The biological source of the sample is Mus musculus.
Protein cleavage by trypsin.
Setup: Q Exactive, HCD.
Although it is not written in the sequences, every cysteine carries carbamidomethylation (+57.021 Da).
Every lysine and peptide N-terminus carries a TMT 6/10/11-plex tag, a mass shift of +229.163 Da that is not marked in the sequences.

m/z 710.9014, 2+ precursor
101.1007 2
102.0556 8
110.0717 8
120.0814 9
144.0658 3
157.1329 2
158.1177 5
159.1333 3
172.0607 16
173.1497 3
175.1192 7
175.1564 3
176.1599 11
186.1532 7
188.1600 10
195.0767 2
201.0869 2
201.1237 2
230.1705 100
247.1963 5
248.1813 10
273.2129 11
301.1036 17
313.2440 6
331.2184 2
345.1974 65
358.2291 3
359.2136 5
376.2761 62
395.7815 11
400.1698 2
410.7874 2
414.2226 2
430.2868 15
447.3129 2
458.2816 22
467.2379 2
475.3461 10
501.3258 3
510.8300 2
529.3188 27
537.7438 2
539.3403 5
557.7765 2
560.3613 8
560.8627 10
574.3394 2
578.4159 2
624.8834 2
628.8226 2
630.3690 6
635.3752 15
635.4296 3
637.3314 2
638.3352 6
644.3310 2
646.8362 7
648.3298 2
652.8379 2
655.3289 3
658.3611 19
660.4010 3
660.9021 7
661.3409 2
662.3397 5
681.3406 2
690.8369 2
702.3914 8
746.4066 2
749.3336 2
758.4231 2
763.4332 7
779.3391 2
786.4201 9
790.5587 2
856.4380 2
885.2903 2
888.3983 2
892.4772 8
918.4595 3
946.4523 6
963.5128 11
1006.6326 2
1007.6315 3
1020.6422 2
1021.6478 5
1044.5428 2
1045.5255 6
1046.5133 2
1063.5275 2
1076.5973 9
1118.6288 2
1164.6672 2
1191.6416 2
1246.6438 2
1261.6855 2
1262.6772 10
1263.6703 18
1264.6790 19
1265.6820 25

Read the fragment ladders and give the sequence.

From precursor m/z 710.9014 and charge 2+, the neutral mass comes to 1419.788 Da.

Series: y; read from: C-terminus; start: water plus a proton (19.018):
y1 376.2761: +357.2583 = K(+229.16)
y2 475.3461: +99.0700 = V
y3 635.3752: +160.0291 = C(+57.02)
y4 763.4332: +128.0580 = Q
y5 892.4772: +129.0440 = E
y6 963.5128: +71.0356 = A
y7 1076.5973: +113.0845 = L/I
Going from the last y ion to the whole peptide (MH+): 344.20 = D with the terminal +229.16

The b ladder begins at 1.007 (a proton) and is read from the N-terminus:
b1 345.1974: +344.1901 = D with the terminal +229.16
b2 458.2816: +113.0842 = L/I
b3 529.3188: +71.0372 = A
b4 658.3611: +129.0423 = E
b5 786.4201: +128.0590 = Q
b6 946.4523: +160.0322 = C(+57.02)
b7 1045.5255: +99.0732 = V
Going from the last b ion to the whole peptide (MH+ minus water): 357.26 = K(+229.16)

The matched sequence, DLAEQCVK, has a theoretical mass of 1419.780 Da. Caveat: nothing in these steps tells L from I.

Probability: 0.99
Fragment matches: 102.0556 immonium E, 230.1705 cleaved tag, 345.1974 b1, 376.2761 y1, 430.2868 a2, 458.2816 b2, 475.3461 y2, 501.3258 a3, 529.3188 b3, 630.3690 a4, 635.3752 y3, 658.3611 b4, 702.3914 precursor-17^2+, 746.4066 y4-17, 758.4231 a5, 763.4332 y4, 786.4201 b5, 892.4772 y5, 918.4595 a6, 946.4523 b6, 963.5128 y6, 1045.5255 b7, 1076.5973 y7